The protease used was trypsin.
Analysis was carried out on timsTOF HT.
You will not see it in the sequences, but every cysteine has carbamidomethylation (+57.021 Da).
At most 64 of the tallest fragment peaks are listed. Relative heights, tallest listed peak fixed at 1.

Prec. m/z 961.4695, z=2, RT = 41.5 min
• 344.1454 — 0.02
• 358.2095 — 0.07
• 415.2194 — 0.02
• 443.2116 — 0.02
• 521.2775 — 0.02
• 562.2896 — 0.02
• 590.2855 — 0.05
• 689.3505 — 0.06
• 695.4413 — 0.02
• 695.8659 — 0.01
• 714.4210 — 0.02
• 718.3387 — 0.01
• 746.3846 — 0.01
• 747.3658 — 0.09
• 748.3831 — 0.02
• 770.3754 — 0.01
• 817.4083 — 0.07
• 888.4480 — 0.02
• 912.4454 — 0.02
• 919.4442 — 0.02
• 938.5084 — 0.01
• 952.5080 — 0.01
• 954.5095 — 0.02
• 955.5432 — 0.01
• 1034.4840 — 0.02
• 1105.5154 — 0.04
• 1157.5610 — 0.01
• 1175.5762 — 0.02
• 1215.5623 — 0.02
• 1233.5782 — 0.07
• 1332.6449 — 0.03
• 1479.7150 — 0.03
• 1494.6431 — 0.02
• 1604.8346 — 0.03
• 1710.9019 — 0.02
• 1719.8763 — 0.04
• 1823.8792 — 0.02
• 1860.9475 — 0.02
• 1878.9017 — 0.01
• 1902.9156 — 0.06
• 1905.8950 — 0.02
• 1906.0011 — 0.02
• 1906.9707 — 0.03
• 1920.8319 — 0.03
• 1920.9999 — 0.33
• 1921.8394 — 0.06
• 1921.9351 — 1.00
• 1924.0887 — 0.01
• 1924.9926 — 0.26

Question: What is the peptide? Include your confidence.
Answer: {"LDDVFVQADTAPEYPGGK": "99%"}

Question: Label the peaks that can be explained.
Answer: 358.2095 y4; 521.2775 y5 +Y; 747.3658 y7 +PE; 919.4442 y9 +TA; 1034.4840 y10 +D; 1105.5154 y11 +A; 1233.5782 y12 +Q; 1332.6449 y13 +V; 1479.7150 y14 +F; 344.1454 b3 +LDD; 443.2116 b4 +V; 590.2855 b5 +F; 689.3505 b6 +V; 817.4083 b7 +Q; 888.4480 b8 +A; 1175.5762 b11 +DTA; 1215.5623 y12-H2O; 1157.5610 b11-H2O; 415.2194 a4; 562.2896 a5

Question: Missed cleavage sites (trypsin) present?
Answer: Count: 0.

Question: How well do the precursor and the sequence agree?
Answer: The deviation from the calculated m/z of 961.4625 is +7.2 ppm.

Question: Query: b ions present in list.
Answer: b3, b4, b5, b6, b7, b8 and b11.

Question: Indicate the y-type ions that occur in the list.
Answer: y4, y5, y7, y9, y10, y11, y12, y13 and y14.